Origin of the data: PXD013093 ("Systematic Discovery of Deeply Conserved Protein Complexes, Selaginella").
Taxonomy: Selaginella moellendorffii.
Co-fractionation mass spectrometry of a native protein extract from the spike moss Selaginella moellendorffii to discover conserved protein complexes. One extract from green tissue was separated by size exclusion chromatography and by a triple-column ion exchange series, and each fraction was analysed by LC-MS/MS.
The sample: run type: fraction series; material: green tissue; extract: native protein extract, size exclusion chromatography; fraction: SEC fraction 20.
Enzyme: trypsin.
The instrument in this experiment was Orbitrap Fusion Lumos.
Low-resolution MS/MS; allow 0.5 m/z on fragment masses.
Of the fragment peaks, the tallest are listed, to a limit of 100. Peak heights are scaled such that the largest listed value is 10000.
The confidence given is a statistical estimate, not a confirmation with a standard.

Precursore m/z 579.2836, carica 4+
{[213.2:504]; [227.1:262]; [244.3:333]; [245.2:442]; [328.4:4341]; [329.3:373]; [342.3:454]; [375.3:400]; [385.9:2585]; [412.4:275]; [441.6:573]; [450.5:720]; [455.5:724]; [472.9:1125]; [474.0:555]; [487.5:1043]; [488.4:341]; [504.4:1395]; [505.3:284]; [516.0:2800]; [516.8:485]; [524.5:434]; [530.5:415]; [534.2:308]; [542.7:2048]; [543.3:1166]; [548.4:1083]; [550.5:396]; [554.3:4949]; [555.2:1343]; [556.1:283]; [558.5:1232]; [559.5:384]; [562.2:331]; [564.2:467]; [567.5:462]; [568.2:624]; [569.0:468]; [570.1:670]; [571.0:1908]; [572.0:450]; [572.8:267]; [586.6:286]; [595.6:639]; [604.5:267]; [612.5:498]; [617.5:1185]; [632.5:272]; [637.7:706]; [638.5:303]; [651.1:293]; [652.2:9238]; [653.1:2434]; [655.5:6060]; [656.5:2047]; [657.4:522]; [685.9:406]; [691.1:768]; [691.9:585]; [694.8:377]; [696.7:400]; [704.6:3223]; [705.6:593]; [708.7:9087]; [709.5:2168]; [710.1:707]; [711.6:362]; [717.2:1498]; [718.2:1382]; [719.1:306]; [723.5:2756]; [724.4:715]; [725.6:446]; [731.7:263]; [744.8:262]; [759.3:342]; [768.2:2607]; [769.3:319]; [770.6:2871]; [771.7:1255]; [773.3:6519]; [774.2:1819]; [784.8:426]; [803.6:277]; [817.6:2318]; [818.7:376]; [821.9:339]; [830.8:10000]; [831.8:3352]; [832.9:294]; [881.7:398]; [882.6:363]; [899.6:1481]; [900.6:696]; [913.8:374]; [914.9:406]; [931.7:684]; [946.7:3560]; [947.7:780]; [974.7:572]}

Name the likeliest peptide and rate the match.
NLWHISHEGDILEDPANEPK
Certainty: 0.99

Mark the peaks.
y6++ (328.4), y7++ (385.9), b12+++ (472.9), y4 (487.5), y4 M+1 (488.4), b13+++ (516.0), b14+++ (554.3), y5 (558.5), y5 M+1 (559.5), b11++ (652.2), y6 (655.5), y6 M+1 (656.5), b12++ (708.7), a6 or b19+++ (723.5), y7 (770.6), y7 M+1 (771.7), b13++ (773.3), b14++ (830.8), y8 (899.6), y8 M+1 (900.6)

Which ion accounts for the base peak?
For m/z 830.8, the assignment is b14++: the first 14 residues (NLWHISHEGDILED), charge 2+.

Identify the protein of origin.
argininosuccinate synthase (SELMODRAFT_103224, D8RWH5), residues 209 to 228; number of other genes with the same peptide: 1.

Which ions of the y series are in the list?
y4, y5, y6, y7 and y8.